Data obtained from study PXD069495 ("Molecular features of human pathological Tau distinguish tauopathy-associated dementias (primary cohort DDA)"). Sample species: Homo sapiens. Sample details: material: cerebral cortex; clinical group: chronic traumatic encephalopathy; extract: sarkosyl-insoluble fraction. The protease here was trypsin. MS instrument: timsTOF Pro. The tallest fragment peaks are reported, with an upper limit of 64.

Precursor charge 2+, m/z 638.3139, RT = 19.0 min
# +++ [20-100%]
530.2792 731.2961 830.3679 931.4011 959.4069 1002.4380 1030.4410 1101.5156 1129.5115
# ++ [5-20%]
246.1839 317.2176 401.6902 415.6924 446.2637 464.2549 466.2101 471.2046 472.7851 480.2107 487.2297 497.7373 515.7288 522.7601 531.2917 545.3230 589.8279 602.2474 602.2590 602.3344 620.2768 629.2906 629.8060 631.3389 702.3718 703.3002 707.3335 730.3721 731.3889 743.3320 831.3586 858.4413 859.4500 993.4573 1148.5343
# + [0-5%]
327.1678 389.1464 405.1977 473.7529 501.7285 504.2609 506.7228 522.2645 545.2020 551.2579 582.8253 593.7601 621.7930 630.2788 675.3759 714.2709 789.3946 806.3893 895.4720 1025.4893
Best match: SENRDEVEAVK (99%)
Modifications: none
Formula: C51H86N16O22
Mass error: +2.3 ppm
Share of listed intensity explained: 67%
Bonds covered: 8 of 10
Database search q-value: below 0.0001
Taxon: Homo sapiens
Identified fragments: y2 246.1839, y3 317.2176, b7^2 415.6924, y4 446.2637, y8-H2O^2 464.2549, b8-H2O^2 471.2046, b8^2 480.2107, b4 487.2297, b9-H2O^2 506.7228, b9^2 515.7288, y9^2 530.2792, y5 545.3230, b5 602.2474, precursor-NH3^2 629.8060, a6 703.3002, b6-NH3 714.2709, b6 731.2961, y7 789.3946, b7 830.3679, b8 959.4069, b9 1030.4410, a10 1101.5156, b10 1129.5115